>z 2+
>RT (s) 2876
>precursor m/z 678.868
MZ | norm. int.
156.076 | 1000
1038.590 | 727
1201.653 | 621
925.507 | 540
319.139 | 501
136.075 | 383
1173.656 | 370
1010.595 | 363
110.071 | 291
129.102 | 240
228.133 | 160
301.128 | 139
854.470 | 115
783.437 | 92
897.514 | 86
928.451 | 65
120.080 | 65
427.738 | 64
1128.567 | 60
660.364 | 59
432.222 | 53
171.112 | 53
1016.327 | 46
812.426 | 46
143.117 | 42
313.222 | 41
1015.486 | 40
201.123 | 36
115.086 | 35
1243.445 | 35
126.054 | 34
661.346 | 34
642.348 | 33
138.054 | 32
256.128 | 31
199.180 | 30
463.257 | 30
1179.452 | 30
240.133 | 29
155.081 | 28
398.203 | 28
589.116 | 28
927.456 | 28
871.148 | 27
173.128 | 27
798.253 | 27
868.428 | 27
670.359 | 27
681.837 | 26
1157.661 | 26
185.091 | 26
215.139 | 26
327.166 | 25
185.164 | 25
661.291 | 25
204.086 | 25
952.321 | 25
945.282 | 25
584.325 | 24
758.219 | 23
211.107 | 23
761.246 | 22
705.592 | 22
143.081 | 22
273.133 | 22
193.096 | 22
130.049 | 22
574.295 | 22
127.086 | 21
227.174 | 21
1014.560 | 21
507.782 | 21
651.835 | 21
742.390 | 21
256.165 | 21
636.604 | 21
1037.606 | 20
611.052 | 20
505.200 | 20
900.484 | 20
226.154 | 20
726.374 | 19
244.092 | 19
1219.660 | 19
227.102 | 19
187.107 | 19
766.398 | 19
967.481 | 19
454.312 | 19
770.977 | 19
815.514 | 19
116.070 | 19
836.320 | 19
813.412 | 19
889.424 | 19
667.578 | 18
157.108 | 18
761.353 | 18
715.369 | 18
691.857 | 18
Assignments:
- 156.076: y1
- 319.139: y2
- 432.222: y3
- 574.295: y5
- 227.174: b2
- 454.312: b4
- 783.437: b7
- 854.470: b8
- 427.738: b8++
- 925.507: b9
- 463.257: b9++
- 1038.590: b10
- 1201.653: b11
- 301.128: y2-H2O
- 199.180: a2
- 897.514: a9
- 1010.595: a10
- 1173.656: a11
- 115.086: internal-AA-CO
- 143.081: internal-AA
- 256.165: internal-AAI
- 110.071: imm. H
- 136.075: imm. Y
Proposed sequence: LIAREAEAAIYH
Confidence in the match: 0.99
PTMs: none; Elemental formula: C61H97N17O18; Share of listed intensity explained: 69%; Taxon: Homo sapiens; Precursor neutral mass: 1355.721 Da

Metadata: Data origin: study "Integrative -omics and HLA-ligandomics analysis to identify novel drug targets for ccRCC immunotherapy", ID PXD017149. The analysed material came from Homo sapiens. Sample details: material: tumor tissue; clinical group: clear cell renal cell carcinoma; extract: HLA class II peptides (Tü39 and L243 immunoprecipitation). These are peptides measured without any protease digest. The fragmentation method was HCD, and the measurements were made on LTQ Orbitrap.